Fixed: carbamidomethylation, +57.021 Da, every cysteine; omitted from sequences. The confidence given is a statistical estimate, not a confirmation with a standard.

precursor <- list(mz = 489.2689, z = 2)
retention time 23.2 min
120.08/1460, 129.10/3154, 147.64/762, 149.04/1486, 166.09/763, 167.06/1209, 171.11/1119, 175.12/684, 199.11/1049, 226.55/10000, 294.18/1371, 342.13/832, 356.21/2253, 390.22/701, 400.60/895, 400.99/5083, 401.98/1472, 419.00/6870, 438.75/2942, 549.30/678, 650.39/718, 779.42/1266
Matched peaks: 120.08 -> imm. F | 166.09 -> y1 | 171.11 -> a2 | 199.11 -> b2 | 294.18 -> y2 | 342.13 -> int PED | 390.22 -> y6(2+) | 438.75 -> y7(2+) | 650.39 -> y5 | 779.42 -> y6
Call: TPEDIKKF
Estimated probability: 99%
Also possible: -
Theoretical neutral mass: 976.5229 Da
Error: +0.3 ppm
Intensity explained: 26%
Backbone bonds with an ion: 5 of 7
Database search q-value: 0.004
Source protein: Nucleotide-binding protein (SAMN02745226_00304, A0A1M7RXR4)
Position in protein: 186-193
Precursor neutral mass: 976.523 Da

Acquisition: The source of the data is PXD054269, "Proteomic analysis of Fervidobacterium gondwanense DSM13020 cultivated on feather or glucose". organism=Fervidobacterium gondwanense DSM 13020. Conditions of this sample: strain: DSM 13020; genome: CP126501. Protease: trypsin. Measured on Orbitrap Exploris 480.